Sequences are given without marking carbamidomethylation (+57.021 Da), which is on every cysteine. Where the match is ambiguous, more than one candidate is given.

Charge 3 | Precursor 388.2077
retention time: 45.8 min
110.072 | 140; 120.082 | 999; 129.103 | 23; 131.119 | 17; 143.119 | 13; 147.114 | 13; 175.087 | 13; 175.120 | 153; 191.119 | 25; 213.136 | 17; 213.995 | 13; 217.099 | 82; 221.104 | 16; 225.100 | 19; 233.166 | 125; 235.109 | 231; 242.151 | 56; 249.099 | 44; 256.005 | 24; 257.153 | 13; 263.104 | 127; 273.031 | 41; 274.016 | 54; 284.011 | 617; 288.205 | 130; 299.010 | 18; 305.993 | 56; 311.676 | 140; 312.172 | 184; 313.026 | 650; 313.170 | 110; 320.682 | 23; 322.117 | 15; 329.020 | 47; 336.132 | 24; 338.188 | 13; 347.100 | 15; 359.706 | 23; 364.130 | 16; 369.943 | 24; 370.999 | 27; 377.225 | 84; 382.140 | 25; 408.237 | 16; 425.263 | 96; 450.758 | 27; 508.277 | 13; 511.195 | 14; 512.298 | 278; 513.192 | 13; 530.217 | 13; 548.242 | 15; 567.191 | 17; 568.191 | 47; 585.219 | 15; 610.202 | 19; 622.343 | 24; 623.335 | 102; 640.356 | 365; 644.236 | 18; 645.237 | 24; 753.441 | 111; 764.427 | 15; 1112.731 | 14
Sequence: FDFIQSHIR
Estimated probability: 0.99
Theoretical neutral mass: 1161.5931 Da
Precursor mass error: +7.0 ppm
Matched intensity: 58%
Cleavages seen: 8 of 8
Protein match: Cytoplasmic dynein 1 light intermediate chain 1 (DYNC1LI1, Q9Y6G9)
Protein positions: 264-272
Measured neutral mass: 1161.601 Da
Fragment assignments:
ion	m/z
immonium H	110.07
immonium F	120.08
y1	175.12
y3++	213.14
int(SH)	225.10
a2	235.11
int(IQ)	242.15
b2	263.10
y2	288.21
y5-H2O++	311.68
y5-NH3++	312.17
y5++	320.68
y6++	377.23
y3-NH3	408.24
y3	425.26
y7++	450.76
y8++	508.28
y4	512.30
y5-H2O	622.34
y5-NH3	623.34
y5	640.36
y6	753.44

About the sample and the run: The sample derives from Homo sapiens. Fragmented using HCD.